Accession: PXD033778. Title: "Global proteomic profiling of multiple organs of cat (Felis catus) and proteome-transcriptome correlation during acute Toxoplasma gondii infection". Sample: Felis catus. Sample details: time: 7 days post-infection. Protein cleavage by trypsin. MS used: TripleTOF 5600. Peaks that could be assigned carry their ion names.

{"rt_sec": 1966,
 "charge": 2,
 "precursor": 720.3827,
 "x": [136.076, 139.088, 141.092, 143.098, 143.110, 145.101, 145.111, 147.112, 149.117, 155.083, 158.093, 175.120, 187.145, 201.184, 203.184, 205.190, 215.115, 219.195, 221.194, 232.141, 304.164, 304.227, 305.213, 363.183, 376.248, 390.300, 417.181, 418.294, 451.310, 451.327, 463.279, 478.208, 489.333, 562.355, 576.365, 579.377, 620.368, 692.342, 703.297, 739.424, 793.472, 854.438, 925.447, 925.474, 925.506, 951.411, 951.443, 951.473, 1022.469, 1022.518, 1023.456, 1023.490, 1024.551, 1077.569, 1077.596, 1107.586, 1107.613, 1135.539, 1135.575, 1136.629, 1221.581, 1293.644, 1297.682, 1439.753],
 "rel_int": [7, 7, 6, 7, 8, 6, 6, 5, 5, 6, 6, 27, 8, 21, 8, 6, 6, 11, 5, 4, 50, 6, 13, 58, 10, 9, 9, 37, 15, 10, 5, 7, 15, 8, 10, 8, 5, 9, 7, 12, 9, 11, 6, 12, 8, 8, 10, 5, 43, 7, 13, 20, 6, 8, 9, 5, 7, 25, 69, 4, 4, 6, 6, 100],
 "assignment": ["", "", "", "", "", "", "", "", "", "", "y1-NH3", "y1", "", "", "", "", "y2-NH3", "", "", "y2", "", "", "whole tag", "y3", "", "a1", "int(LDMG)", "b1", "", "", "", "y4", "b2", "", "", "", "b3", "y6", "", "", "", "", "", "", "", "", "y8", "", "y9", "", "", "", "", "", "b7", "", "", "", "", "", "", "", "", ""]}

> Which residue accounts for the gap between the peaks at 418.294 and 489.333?
The step is 71.039; alanine (A) has residue mass 71.037 and matches it.

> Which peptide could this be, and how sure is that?
[+304.2054]-IAMQTLDMGR (prob. 0.99)

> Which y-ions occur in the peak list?
y1, y2, y3, y4, y6, y8 and y9.

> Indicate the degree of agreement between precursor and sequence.
Error -4.9 ppm vs. calculated m/z 720.3862.